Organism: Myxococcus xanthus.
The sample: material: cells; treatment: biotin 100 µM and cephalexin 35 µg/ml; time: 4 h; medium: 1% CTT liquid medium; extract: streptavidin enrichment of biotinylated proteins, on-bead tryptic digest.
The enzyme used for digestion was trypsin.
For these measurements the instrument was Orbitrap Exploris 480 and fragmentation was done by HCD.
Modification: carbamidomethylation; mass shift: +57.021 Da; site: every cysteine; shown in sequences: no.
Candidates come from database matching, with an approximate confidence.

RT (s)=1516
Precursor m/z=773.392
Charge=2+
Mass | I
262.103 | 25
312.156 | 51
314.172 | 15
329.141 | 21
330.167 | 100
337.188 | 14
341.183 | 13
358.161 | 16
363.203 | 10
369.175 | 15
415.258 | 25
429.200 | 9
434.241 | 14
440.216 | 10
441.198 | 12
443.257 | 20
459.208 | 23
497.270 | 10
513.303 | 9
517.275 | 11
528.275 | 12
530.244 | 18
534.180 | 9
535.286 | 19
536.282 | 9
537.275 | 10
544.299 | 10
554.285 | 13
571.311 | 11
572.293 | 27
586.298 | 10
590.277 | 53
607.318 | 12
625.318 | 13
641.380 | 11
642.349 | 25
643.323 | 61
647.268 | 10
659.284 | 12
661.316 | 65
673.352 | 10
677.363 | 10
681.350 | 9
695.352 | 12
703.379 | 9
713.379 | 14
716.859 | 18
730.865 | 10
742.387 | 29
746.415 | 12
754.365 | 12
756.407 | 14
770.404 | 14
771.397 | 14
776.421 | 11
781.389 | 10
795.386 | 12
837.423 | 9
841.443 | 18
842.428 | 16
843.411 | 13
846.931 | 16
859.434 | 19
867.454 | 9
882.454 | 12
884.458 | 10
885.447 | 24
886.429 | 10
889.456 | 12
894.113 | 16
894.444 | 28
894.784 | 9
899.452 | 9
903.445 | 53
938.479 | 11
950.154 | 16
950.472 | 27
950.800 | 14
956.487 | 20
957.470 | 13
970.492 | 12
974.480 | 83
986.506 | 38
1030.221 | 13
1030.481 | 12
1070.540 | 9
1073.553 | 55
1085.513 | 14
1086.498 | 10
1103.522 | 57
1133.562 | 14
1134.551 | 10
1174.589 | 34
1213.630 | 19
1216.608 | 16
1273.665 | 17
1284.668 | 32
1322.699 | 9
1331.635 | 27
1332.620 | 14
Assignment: LTDLEAELAKEAQD - probable, 90%
PTMs: none; Chemical formula: C65H108N16O27; Calculated mass: 1544.7570 Da; Intensity explained: 48%; Bonds covered: 9 of 13; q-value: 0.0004; Protein: FHA domain-containing protein (HNV28_18740, A0A7Y4IKP2); Position in protein: 474-487; Neutral mass: 1544.769 Da; Cleavage: one end was not made by the enzyme; Stretches of unproven order: L1-T2, E7-L8, K10-E11, Q13-D14
Matched peaks: 262.103 -> y2, 312.156 -> b3-H2O, 314.172 -> int(LEA), 330.167 -> b3, 358.161 -> int(DLE), 415.258 -> a4, 429.200 -> int(DLEA), 443.257 -> b4, 459.208 -> int(TDLE), 544.299 -> a5, 554.285 -> b5-H2O, 572.293 -> b5, 590.277 -> y5, 607.318 -> b11^2, 625.318 -> b6-H2O, 643.323 -> b6, 661.316 -> y6, 754.365 -> b7-H2O, 867.454 -> b8-H2O, 885.447 -> b8, 903.445 -> y8, 938.479 -> b9-H2O, 956.487 -> b9, 974.480 -> y9, 1085.513 -> y10-H2O, 1086.498 -> y10-NH3, 1103.522 -> y10, 1213.630 -> b11, 1216.608 -> y11, 1284.668 -> b12, 1331.635 -> y12